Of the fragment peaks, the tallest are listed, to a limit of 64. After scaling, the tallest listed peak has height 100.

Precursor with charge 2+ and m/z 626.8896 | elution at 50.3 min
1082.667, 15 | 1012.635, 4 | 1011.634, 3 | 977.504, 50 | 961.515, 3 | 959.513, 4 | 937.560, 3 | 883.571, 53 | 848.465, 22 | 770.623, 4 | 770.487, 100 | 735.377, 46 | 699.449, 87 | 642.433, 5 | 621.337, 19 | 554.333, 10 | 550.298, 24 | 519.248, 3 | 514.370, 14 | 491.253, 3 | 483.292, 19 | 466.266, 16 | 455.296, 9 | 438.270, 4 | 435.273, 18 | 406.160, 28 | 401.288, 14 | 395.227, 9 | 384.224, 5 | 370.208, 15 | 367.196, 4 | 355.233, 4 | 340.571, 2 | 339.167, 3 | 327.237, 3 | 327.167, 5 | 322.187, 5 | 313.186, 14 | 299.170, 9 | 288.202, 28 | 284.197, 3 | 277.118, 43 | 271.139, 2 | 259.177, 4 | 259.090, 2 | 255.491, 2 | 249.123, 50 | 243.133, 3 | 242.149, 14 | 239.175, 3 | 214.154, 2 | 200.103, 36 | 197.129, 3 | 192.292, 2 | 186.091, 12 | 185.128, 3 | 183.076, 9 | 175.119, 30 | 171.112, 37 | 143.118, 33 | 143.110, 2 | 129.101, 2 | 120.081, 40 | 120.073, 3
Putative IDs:
  AVAQLAGQLLIR	0.99
PTMs: none
Chemical formula: C56H101N17O15
Precursor mass error: -1.3 ppm
Backbone bonds with an ion: 10 of 11
From protein: Transferrin receptor protein 2 (TFR2, Q9UP52)
Observed mass: 1251.765 Da
Order taken from the database: A1-V2
Peaks accounted for: [(143.118, "a2"), (171.112, "b2"), (175.119, "y1"), (185.128, "LA internal"), (200.103, "AQ internal"), (214.154, "a3"), (242.149, "b3"), (288.202, "y2"), (299.170, "VAQ internal"), (313.186, "AQL internal"), (355.233, "QLL internal"), (370.208, "b4"), (384.224, "AQLA internal"), (401.288, "y3"), (455.296, "a5"), (466.266, "b5-NH3"), (483.292, "b5"), (514.370, "y4"), (554.333, "b6"), (642.433, "y5"), (699.449, "y6"), (770.487, "y7"), (883.571, "y8"), (1011.634, "y9"), (1012.635, "y9 isotope"), (1082.667, "y10")]

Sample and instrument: The sample was taken from Homo sapiens. Frag. method: HCD.